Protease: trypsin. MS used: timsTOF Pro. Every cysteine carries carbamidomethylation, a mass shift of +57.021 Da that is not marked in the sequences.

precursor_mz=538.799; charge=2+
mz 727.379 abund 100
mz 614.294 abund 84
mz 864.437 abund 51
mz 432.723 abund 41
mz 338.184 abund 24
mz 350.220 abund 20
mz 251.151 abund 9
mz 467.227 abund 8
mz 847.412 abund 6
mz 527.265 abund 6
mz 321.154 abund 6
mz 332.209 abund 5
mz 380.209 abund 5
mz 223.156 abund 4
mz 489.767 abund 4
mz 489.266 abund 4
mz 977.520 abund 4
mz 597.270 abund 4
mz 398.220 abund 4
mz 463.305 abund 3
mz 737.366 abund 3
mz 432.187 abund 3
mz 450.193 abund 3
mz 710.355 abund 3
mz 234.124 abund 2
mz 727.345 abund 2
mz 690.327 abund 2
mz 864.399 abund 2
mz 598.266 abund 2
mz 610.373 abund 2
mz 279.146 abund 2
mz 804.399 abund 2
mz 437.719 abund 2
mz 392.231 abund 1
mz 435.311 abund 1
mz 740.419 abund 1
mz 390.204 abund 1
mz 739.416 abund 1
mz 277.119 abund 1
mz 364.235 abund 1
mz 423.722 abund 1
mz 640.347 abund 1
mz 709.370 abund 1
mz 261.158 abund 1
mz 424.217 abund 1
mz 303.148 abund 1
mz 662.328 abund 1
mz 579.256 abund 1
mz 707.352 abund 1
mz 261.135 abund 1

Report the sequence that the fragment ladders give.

Precursor record: m/z 538.799 | charge 2+ | neutral mass 1075.583 Da.

y-ion ladder, read starting at the C-terminus, from H2O plus a proton (19.018):
y2 338.184: +319.166 = a gap, perhaps R + Y
y3 467.227: +129.043 = E
y4 614.294: +147.067 = F
y5 727.379: +113.085 = L/I
y6 864.437: +137.058 = H
y7 977.520: +113.083 = L/I
Beyond the last y ion, up to the whole peptide (MH+): 99.07 = V

The b-ion series, read from the N-terminus, with a start of 1.007 (one proton):
b? 350.220: +349.213 = a gap, left open
b? 463.305: +113.085 = L/I
b? 610.373: +147.068 = F
b? 739.416: +129.043 = E
Gap between the last b ion and the whole peptide (MH+, less water): 319.16 = a gap, perhaps R + Y

Sequence with mass gaps: VLHLFE<319.166>. Leu and Ile weigh the same, so both are written L.

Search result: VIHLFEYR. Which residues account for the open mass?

The gap of 319.166 is YR, calculated 319.164.
Its calculated mass is 1075.581 Da, and the precursor gives 1075.583.

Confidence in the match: 0.99
Peak assignments: 223.156 [internal IH-CO] | 251.151 [internal IH] | 277.119 [internal FE] | 321.154 [y2-NH3] | 332.209 [b3-H2O] | 338.184 [y2] | 350.220 [b3] | 364.235 [internal IHL] | 390.204 [internal LFE] | 398.220 [internal HLF] | 423.722 [y6-H2O 2+] | 432.723 [y6 2+] | 435.311 [a4] | 463.305 [b4] | 467.227 [y3] | 489.266 [y7 2+] | 489.767 [y7 2+ iso1] | 527.265 [internal HLFE] | 597.270 [y4-NH3] | 610.373 [b5] | 614.294 [y4] | 709.370 [y5-H2O] | 710.355 [y5-NH3] | 727.379 [y5] | 739.416 [b6] | 847.412 [y6-NH3] | 864.437 [y6] | 977.520 [y7]